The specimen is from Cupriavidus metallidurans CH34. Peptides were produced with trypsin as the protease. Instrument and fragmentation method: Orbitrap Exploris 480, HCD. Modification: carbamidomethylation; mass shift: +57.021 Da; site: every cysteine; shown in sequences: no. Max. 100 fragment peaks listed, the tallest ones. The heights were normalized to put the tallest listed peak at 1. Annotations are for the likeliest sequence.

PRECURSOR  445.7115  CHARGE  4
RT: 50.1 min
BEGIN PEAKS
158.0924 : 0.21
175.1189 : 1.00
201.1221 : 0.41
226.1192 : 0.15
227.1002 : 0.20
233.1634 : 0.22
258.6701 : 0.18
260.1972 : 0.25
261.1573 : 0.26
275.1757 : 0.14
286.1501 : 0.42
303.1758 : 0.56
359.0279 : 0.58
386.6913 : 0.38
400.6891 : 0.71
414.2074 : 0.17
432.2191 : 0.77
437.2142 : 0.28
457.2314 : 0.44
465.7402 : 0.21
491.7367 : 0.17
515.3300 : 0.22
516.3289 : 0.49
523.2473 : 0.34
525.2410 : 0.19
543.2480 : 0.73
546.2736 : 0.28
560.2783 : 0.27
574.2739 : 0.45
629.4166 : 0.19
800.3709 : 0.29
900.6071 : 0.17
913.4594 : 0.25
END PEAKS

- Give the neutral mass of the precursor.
  1778.817 Da; that is (m/z − 1.00728) times 4.

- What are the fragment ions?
  y1 +R	175.1189
y2 +Q	303.1758
y3 +E	432.2191
y4 +Q	560.2783
b4	437.2142
b5 +H	574.2739
b7 +PE	800.3709
b7++	400.6891
b8 +L	913.4594
b8++	457.2314
y1-NH3	158.0924
y2-NH3	286.1501
y3-H2O	414.2074
y4-NH3	543.2480
a2	201.1221

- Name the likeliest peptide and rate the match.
  DIHAHPELCFQEQR
Est. probability: 0.99